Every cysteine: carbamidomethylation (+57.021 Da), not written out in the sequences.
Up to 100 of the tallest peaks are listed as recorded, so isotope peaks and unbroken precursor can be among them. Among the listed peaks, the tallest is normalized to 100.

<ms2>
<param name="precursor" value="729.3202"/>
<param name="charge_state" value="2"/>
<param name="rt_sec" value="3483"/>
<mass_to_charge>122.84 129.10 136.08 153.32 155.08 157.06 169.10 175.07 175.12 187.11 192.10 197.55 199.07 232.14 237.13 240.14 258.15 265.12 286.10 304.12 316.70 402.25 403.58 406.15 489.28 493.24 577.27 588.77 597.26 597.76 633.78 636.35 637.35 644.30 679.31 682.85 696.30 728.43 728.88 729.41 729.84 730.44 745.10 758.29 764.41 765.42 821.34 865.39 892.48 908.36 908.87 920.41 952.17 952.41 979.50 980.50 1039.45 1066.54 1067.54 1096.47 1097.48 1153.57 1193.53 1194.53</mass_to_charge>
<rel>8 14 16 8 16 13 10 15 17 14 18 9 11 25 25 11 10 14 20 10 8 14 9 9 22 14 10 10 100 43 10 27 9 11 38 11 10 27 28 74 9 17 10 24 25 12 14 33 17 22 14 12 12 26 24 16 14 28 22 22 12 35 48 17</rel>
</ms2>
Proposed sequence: YTPGSSWGESSSGR
Probability: 99%
Mods: none
Formula: C61H88N18O24
Precursor mass error: +2.7 ppm
Matched intensity: 43%
Backbone bonds with an ion: 9 of 13
Peak identities: immonium Y = 136.08, internal PG = 155.08, internal SS-H2O = 157.06, internal SS = 175.07, y1 = 175.12, y2 = 232.14, a2 = 237.13, b2 = 265.12, internal ESS-H2O = 286.10, internal ESS = 304.12, y5 = 493.24, y12^2 = 597.26, y12^2 isotope = 597.76, y7 = 679.31, y8 = 865.39, y9 = 952.41, y10 = 1039.45, y11 = 1096.47, y11 isotope = 1097.48, y12 = 1193.53, y12 isotope = 1194.53

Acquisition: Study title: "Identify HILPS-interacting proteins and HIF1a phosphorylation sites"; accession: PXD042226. Taxon: Homo sapiens. Sample details: material: RNA pull-down eluate; treatment: bait: biotinylated sense HILPS RNA. Digest: trypsin. The fragmentation method was HCD, and the measurements were made on Q Exactive.